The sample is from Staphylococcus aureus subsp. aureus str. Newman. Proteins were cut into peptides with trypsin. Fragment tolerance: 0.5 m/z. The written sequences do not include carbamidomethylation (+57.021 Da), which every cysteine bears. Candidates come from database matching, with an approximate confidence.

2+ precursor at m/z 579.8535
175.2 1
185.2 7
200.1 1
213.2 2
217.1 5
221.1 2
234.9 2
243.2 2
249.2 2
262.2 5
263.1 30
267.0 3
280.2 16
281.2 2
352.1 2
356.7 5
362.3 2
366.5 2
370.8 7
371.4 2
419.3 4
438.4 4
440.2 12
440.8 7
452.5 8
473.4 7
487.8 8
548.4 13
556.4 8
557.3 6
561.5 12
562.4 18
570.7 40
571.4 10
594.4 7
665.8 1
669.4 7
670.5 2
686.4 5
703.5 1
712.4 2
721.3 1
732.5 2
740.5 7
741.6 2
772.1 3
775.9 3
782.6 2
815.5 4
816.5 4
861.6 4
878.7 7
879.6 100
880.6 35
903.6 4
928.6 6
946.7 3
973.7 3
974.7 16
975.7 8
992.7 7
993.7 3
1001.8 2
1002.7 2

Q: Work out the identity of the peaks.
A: y(1) at 185.2, b(2)-NH3 at 263.1, b(2) at 280.2, y(3) at 419.3, y(7)²⁺ at 440.2, b(7)²⁺ at 452.5, b(4)-NH3 at 473.4, b(8)²⁺ at 487.8, y(4) at 556.4, precursor-H2O²⁺ at 570.7, y(5) at 669.4, y(5) iso1 at 670.5, b(6) at 740.5, b(6) iso1 at 741.6, y(6) at 782.6, y(7)-H2O at 861.6, y(7) at 879.6, y(7) iso1 at 880.6, b(7) at 903.6, b(8) at 974.7, b(8) iso1 at 975.7

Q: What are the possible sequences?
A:
1. LR[+10.0083]PLLHYAR[+10.0083], 0.99

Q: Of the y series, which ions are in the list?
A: y1, y3, y4, y5, y6 and y7.

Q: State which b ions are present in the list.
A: b2, b6, b7 and b8.

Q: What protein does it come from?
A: Poly(ribitol-phosphate) beta-N-acetylglucosaminyltransferase TarS (tarS, A0A0H3JPC6), residues 298 to 306.